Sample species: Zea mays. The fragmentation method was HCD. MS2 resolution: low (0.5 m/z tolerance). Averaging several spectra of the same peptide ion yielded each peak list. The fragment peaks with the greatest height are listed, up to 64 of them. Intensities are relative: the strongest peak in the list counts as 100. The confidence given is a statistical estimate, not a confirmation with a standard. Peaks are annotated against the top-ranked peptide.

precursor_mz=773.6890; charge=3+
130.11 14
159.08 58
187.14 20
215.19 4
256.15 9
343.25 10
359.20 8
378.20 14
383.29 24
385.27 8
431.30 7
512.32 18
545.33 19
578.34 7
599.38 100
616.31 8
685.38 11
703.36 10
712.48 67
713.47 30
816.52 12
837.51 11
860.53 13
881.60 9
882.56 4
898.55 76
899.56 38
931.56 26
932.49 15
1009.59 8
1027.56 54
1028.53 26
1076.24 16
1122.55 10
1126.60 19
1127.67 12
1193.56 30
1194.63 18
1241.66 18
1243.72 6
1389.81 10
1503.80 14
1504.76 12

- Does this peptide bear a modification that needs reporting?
  No modification to report.

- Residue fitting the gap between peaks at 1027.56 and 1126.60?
  The residue matching the gap of 99.04 is valine (V), residue mass 99.07.

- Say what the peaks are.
  immonium W at 159.08, b3+ at 256.15, b4+ at 343.25, y3+ at 383.29, y4+ at 512.32, b6+ at 545.33, y5+ at 599.38, b7+ at 616.31, b8-H2O+ at 685.38, b8+ at 703.36, y6+ at 712.48, y6+ iso1 at 713.47, b9+ at 816.52, y7-NH3+ at 881.60, y7-NH3+ iso1 at 882.56, y7+ at 898.55, y7+ iso1 at 899.56, b10+ at 931.56, b10+ iso1 at 932.49, y8-H2O+ at 1009.59, y8+ at 1027.56, y8+ iso1 at 1028.53, y19++ at 1076.24, y9+ at 1126.60, y9+ iso1 at 1127.67, b12+ at 1193.56, b12+ iso1 at 1194.63, y10+ at 1241.66, y12+ at 1503.80, y12+ iso1 at 1504.76

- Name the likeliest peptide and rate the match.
  APSSSDASLDFDVEWISEHAR, probability 99%

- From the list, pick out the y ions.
  y3, y4, y5, y6, y7, y8, y9, y10, y12 and y19.